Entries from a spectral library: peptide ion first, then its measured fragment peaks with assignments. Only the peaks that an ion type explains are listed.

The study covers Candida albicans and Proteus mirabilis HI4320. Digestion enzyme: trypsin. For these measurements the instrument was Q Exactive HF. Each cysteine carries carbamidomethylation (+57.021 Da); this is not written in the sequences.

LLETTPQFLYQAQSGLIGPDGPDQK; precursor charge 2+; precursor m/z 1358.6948
<pre>
185.09 1124 internal PD-CO,
198.12 660 internal PQ-CO,
199.18 2333 a2,
213.09 1008 internal PD,
215.14 666 internal LE-CO,
226.12 4785 internal PQ,
227.18 3018 b2,
243.13 874 internal LE,
257.16 673 y2-H2O,
258.14 1422 y2-NH3,
261.16 412 internal FL,
270.11 865 internal GPD,
275.17 1608 y2,
292.13 579 internal YQ,
341.15 590 internal PDQ,
356.22 801 b3,
373.19 4644 internal PQF,
398.17 618 internal GPDQ,
439.26 825 b4-H2O,
469.24 530 y4-H2O,
482.19 747 internal PDGPD,
486.27 2947 internal PQFL,
487.26 1655 y4,
526.26 628 y5-H2O,
527.25 549 y5-NH3,
540.30 1030 b5-H2O,
544.27 8066 y5,
659.30 617 y6,
738.34 479 y7-H2O,
756.35 3555 y7,
777.39 967 internal PQFLYQ,
795.36 1398 y8-H2O,
813.37 10000 y8,
926.46 2482 y9,
1039.54 486 y10,
1096.56 973 y11,
1183.60 1177 y12,
1294.63 495 y13-NH3,
1382.69 1103 y14,
1493.73 556 y15-NH3,
1673.82 825 y16
</pre>
Estimated confidence: secure

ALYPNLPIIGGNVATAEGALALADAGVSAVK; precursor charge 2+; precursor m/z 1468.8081
<pre>
136.08 2722 imm(Y),
147.11 626 y1,
183.15 1714 internal LP-CO,
184.11 1021 internal PN-CO,
185.13 1018 b2,
211.14 2075 internal LP,
212.10 9580 internal PN,
228.13 562 internal NL,
246.18 721 y2,
317.22 615 y3,
324.23 1538 internal LPI,
325.19 10000 internal PNL,
348.19 750 b3,
375.17 1587 internal YPN,
404.25 2520 y4,
422.24 1171 internal PNLP,
438.27 591 internal NLPI,
488.25 1525 internal LYPN,
535.33 2477 internal PNLPI,
542.26 1061 b5-NH3,
552.31 944 internal PIIGGN,
559.29 1017 b5,
560.34 1818 y6,
631.38 4968 y7,
644.38 1414 a6,
648.41 1554 internal PNLPII,
655.35 941 b6-NH3,
672.37 2817 b6,
746.40 1943 y8,
817.44 2507 y9,
930.53 2064 y10,
1001.56 2155 y11,
1114.65 1299 y12,
1242.71 1887 y14,
1371.75 1106 y15,
1442.78 1030 y16,
1543.84 1265 y17,
1614.87 1718 y18,
1942.04 1730 y22,
2055.11 637 y23,
2265.24 1097 y25
</pre>
Estimated confidence: secure